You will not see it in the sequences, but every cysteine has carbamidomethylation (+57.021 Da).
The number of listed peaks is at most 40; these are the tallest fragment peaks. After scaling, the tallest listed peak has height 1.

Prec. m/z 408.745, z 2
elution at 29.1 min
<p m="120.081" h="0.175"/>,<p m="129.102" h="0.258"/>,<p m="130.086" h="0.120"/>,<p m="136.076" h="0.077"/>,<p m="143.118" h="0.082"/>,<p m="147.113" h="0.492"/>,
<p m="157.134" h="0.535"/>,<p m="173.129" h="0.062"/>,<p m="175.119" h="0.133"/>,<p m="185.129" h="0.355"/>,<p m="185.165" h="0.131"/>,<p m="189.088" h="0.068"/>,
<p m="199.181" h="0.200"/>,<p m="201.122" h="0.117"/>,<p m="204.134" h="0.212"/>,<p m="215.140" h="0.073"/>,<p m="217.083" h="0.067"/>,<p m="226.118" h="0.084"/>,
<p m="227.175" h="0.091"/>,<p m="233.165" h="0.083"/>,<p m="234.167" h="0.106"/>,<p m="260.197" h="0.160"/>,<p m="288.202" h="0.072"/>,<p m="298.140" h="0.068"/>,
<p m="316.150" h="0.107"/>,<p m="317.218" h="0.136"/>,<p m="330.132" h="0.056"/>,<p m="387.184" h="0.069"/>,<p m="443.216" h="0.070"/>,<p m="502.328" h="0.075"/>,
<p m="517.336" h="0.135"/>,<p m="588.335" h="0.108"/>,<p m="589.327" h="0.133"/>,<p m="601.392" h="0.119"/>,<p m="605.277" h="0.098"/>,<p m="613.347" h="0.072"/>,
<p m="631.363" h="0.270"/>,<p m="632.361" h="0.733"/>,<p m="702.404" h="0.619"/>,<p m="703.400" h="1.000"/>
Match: LADSLIGK
Probability correct: 99%
Competing matches: none
Mods: none; Molecular formula: C36H65N9O12; Intensity explained: 62%; Measured neutral mass: 815.475 Da
Annotation:
147.113 y1
204.134 y2
317.218 y3
517.336 y5
632.361 y6
703.400 y7
185.129 b2
387.184 b4
129.102 y1-H2O
130.086 y1-NH3
157.134 a2
173.129 int. SL-CO
199.181 int. LI-CO
201.122 int. SL
227.175 int. LI
298.140 int. DSL-H2O
316.150 int. DSL

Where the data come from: Experimental condition: run type: standard. These are HCD spectra. Origin: chemical peptide synthesis.